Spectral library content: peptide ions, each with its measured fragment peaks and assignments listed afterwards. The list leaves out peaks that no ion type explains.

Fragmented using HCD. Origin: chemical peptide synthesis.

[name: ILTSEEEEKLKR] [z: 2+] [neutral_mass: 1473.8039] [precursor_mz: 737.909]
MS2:
175.120 20 "y1"
189.087 6 "int TS"
199.180 66 "a2"
215.139 7 "int LT"
217.082 3 "int SE"
227.175 49 "b2"
259.092 5 "int EE"
303.213 9 "y2"
328.224 12 "b3"
416.299 8 "y3"
530.785 4 "y8^2+"
544.390 18 "y4"
574.302 30 "y9^2+"
615.826 16 "y10-18^2+"
616.319 13 "y10-17^2+"
624.825 100 "y10^2+"
672.365 8 "y11-18^2+"
673.445 14 "y5"
681.368 48 "y11^2+"
728.909 17 "precursor-18^2+"
729.406 20 "precursor-17^2+"
802.478 21 "y6"
931.523 30 "y7"
1060.559 23 "y8"
1147.595 46 "y9"
1230.617 8 "y10-18"
1248.643 95 "y10"
1300.689 3 "b11"
1361.715 6 "y11"
Confidence in the match: 99%

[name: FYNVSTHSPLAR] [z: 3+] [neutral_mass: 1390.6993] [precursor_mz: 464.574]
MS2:
110.072 13 "imm(H)"
120.081 100 "imm(F)"
136.076 70 "imm(Y)"
158.092 2 "y1-17"
169.097 5 "int VS-18"
175.119 12 "y1"
183.149 1 "int PL-28"
186.124 29 "int NV-28"
187.108 1 "int VS"
211.119 1 "int TH-28"
211.144 2 "int PL"
214.119 9 "int NV"
225.099 5 "int HS"
228.650 1 "y4^2+"
229.130 2 "y2-17"
239.114 4 "int TH"
246.157 3 "y2"
250.119 2 "int YN-28"
278.114 17 "int YN"
282.181 1 "int PLA"
283.144 37 "a2"
301.151 1 "int NVS"
308.135 2 "int STH-18"
311.139 4 "b2"
326.146 4 "int STH"
331.691 9 "y6-18^2+"
340.696 12 "y6^2+"
359.241 2 "y3"
369.213 1 "int SPLA"
382.215 3 "y7-18^2+"
391.220 3 "y7^2+"
413.177 3 "int STHS"
425.731 3 "y8-18^2+"
434.736 6 "y8^2+"
439.267 4 "y4-17"
456.294 26 "y4"
475.265 1 "y9-18^2+"
484.270 2 "y9^2+"
525.318 2 "y5-18"
526.301 2 "y5-17"
532.781 1 "y10-17^2+"
541.292 2 "y10^2+"
543.326 26 "y5"
662.374 2 "y6-18"
680.385 11 "y6"
781.433 7 "y7"
850.456 2 "y8-18"
868.465 17 "y8"
967.534 2 "y9"
Confidence in the match: 99%